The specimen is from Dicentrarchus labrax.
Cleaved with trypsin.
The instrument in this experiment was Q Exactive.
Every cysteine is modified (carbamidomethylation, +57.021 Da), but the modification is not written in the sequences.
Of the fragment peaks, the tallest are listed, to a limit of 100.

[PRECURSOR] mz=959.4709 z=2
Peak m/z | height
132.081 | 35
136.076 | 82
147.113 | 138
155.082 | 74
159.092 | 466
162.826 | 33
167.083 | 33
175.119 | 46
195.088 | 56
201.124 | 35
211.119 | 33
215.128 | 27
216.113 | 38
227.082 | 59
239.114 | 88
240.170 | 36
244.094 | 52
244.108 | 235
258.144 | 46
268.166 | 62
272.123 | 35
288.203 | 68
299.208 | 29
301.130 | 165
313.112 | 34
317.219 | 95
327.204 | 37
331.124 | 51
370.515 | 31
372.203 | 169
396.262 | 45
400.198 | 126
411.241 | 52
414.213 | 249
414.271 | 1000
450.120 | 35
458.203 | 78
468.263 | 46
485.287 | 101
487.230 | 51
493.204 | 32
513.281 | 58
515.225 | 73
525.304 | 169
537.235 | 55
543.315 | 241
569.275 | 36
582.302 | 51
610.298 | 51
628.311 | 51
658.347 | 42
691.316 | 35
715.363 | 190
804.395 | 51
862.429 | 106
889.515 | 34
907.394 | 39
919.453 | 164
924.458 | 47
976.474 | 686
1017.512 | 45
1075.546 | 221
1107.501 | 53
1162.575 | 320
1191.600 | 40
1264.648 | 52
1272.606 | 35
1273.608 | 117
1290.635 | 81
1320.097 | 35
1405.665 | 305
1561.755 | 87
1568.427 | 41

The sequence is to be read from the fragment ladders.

The neutral mass is 1916.927 Da for the 2+ precursor at m/z 959.4709.

y ladder from the C-terminus, baseline water + proton = 19.018:
y1 147.113: +128.095 = K
y3 317.219: +170.106 = perhaps A + V, or G + L/I (order unknown)
y4 414.271: +97.052 = P
y5 543.315: +129.044 = E
y6 658.347: +115.032 = D
y7 715.363: +57.016 = G
y8 862.429: +147.066 = F
y9 919.453: +57.024 = G
y10 976.474: +57.021 = G
y11 1075.546: +99.072 = V
y12 1162.575: +87.029 = S
y13 1290.635: +128.060 = Q
y14 1405.665: +115.030 = D
y 1561.755: +156.090 = perhaps R, or G + V (order unknown)
Step from the final y ion to the whole peptide (MH+): 356.18 = a gap that this step does not resolve

b ions, from the N-terminus, starting at a proton (1.007):
b 414.213: +413.206 = a gap that this step does not resolve
b 513.281: +99.068 = V
b 628.311: +115.030 = D

Between the cleavages of b 414.213 and y 1561.755, by the precursor mass: 57.03 = G

Combined: [356.18]GVDQSVGGFGDEP[170.106]K. These steps give only the mass of each gap.

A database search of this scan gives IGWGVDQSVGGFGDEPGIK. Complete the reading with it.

IGW weighs 356.185, for the gap of 356.18.
GI weighs 170.106, for the gap of 170.106.
The peptide's calculated mass is 1916.927 Da.

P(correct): 0.99
Explained peaks: 147.113 (y1), 155.082 (PG internal), 159.092 (imm(W)), 216.113 (GW-CO internal), 244.094 (DQ internal), 244.108 (GW internal), 268.166 (PGI internal), 272.123 (GVD internal), 299.208 (y3-H2O), 301.130 (GWG internal), 313.112 (DQS-H2O internal), 317.219 (y3), 331.124 (DQS internal), 396.262 (y4-H2O), 400.198 (GWGV internal), 414.213 (b4), 414.271 (y4), 458.203 (WGVD internal), 485.287 (a5), 513.281 (b5), 525.304 (y5-H2O), 543.315 (y5), 610.298 (b6-H2O), 628.311 (b6), 658.347 (y6), 715.363 (y7), 862.429 (y8), 919.453 (y9), 924.458 (b9-H2O), 976.474 (y10), 1075.546 (y11), 1162.575 (y12), 1273.608 (y13-NH3), 1290.635 (y13), 1405.665 (y14), 1561.755 (y16)